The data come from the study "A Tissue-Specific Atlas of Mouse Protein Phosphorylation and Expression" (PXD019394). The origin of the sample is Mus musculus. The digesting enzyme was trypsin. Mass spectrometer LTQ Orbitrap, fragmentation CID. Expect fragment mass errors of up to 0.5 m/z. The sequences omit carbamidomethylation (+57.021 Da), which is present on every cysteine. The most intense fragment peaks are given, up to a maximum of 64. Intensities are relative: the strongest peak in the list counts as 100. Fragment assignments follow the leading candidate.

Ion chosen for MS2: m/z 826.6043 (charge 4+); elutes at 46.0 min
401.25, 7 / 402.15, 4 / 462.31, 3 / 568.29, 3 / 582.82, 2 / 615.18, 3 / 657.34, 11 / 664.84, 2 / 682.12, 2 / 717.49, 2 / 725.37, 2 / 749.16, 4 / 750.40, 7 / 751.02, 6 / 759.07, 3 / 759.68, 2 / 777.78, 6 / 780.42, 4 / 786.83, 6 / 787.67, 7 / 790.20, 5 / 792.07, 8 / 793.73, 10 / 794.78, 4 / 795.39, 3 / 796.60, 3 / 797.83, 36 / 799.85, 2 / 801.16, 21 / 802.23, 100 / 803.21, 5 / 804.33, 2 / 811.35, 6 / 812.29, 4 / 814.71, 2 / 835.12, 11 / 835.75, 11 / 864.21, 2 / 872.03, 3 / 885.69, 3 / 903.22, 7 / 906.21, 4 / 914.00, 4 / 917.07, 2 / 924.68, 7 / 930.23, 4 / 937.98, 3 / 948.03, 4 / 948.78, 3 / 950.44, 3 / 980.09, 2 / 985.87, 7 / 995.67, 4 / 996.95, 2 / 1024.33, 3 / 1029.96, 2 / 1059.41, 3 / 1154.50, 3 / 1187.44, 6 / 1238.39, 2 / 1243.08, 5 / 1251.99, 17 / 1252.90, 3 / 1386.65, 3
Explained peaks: 462.31 y(4)+; 568.29 b(5)-H2O+; 657.34 b(11)++; 792.07 b(14)-H3PO4++; 793.73 y(22)-H3PO4+++; 801.16 y(8)+; 802.23 precursor-H3PO4++++; 811.35 b(7)-NH3+; 1251.99 b(21)++ or b(22)-H3PO4++
Top hit: QDITQLEESIRADT[Phospho]PS[Phospho]GDEQEPNGALDSK [80%] / QDITQLEES[Phospho]IRADTPS[Phospho]GDEQEPNGALDSK [5%]
Too few site-determining ions to place the modification firmly.
Source protein: SRSF protein kinase 1 (Srpk1, O70551) | Position in protein: 435-463